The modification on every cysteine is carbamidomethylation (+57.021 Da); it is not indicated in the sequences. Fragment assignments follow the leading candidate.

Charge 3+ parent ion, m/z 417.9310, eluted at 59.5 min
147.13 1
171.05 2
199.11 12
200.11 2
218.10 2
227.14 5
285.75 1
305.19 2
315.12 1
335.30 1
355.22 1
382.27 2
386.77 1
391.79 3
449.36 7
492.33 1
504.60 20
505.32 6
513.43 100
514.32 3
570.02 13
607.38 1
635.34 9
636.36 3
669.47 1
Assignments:
| m/z | ion |
|---|---|
| 199.11 | a2 |
| 227.14 | b2 |
| 391.79 | y7(2+) |
| 449.36 | y8(2+) |
| 504.60 | y9-H2O(2+) |
| 513.43 | y4 or y9(2+) |
| 570.02 | y10(2+) |
| 669.47 | y6 |
Assignment: LIQDIVGRPLK (0.99)
Mods: none; Theoretical neutral mass: 1250.7711 Da; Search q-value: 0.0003; Species: Mesomycoplasma hyopneumoniae; Measured neutral mass: 1250.771 Da; Order taken from the database: V6-K11

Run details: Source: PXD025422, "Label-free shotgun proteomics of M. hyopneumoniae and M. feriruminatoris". Species listed for the study: Mesomycoplasma hyopneumoniae 232 and Mycoplasma feriruminatoris. Sample conditions: strain: 232; material: cells; medium: Hayflick medium without glucose with 0.5% sodium pyruvate; time: 48 h growth. Protein cleavage by trypsin. Fragmentation was carried out by CID, with LTQ Orbitrap Velos as the instrument. Fragment m/z values are accurate only to about 0.5.